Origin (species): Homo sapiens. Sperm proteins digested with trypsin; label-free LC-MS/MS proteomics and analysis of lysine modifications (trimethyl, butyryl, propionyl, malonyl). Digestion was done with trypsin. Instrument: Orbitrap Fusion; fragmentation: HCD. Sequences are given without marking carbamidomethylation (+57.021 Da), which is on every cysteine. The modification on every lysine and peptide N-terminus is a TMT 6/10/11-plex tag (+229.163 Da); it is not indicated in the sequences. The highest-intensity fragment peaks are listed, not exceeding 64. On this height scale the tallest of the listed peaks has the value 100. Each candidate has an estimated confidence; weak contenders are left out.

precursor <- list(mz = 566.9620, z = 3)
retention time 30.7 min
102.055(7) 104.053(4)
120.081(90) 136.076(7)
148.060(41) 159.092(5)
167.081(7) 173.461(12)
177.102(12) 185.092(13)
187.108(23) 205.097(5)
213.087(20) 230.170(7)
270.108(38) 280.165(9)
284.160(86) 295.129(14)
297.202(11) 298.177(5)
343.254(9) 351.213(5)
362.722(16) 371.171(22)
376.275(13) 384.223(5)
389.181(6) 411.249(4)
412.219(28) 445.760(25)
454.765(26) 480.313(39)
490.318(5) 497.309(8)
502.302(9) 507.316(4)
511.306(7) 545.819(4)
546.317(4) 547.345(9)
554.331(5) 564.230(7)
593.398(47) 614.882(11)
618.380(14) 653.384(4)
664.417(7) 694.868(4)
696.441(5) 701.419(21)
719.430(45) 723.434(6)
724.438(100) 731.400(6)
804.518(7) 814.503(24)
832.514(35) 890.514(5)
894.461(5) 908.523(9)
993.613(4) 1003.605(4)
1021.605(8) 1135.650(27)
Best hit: IHIMPSLNPDGFE (prob. 99%)
Calculated monoisotopic mass: 1697.8650 Da | Error: -0.5 ppm | Matched intensity: 62% | Cleavages seen: 10 of 12 | Protein's organism: Homo sapiens | Measured neutral mass: 1697.864 Da | Specificity: one end was not made by the enzyme | Stretches of unproven order: P9-G11
Interpreted peaks:
102.055  imm(E)
104.053  imm(M)
120.081  imm(F)
148.060  y1
167.081  int(PS-H2O)
177.102  int(GF-CO)
185.092  int(PS)
205.097  int(GF)
213.087  int(PD)
230.170  intact tag
270.108  int(PDG)
280.165  int(PSL-H2O)
295.129  y2
297.202  b3^2+
298.177  int(PSL)
343.254  b1
362.722  b4^2+
411.249  b5^2+
412.219  int(PSLN)
445.760  b6-H2O^2+
454.765  b6^2+
480.313  b2
502.302  b7-H2O^2+
511.306  b7^2+
564.230  y5
593.398  b3
696.441  a4
724.438  b4
890.514  b6-H2O
908.523  b6
993.613  a7
1003.605  b7-H2O
1021.605  b7
1135.650  b8